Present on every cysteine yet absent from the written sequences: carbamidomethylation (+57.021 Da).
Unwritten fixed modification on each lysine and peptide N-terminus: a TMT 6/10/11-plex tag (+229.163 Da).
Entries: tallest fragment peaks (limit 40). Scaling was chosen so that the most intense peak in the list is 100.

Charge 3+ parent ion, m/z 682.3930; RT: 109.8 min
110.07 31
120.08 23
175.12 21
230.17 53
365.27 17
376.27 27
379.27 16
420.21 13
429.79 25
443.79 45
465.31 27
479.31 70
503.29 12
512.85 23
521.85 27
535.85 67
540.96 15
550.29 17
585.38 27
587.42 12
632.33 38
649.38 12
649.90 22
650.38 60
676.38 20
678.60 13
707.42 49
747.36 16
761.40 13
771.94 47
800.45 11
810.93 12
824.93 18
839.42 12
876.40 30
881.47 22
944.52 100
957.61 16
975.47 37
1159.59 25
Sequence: KGLEAIVEDEVTQR (confident, 99%)
Modifications: only the fixed ones
Calculated monoisotopic mass: 2044.1570 Da
Precursor mass error: +0.1 ppm
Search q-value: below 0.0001
Protein's organism: Felis catus
Measured neutral mass: 2044.157 Da
Residues whose order the peaks leave open: G2-L3, V11-Q13
Peaks accounted for:
175.12 → y(1)
503.29 → y(4)
632.33 → y(5)
747.36 → y(6)
876.40 → y(7)
975.47 → y(8)
1159.59 → y(10)
587.42 → b(1)
379.27 → b(3)(2+)
443.79 → b(4)(2+)
957.61 → b(5)
479.31 → b(5)(2+)
535.85 → b(6)(2+)
585.38 → b(7)(2+)
649.90 → b(8)(2+)
707.42 → b(9)(2+)
771.94 → b(10)(2+)
676.38 → p-H2O(3+)
230.17 → tag ion

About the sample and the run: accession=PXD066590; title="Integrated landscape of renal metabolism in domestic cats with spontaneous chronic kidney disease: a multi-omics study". Sample source (organism): Felis catus. Digested with trypsin. Data acquired on Orbitrap Fusion Lumos.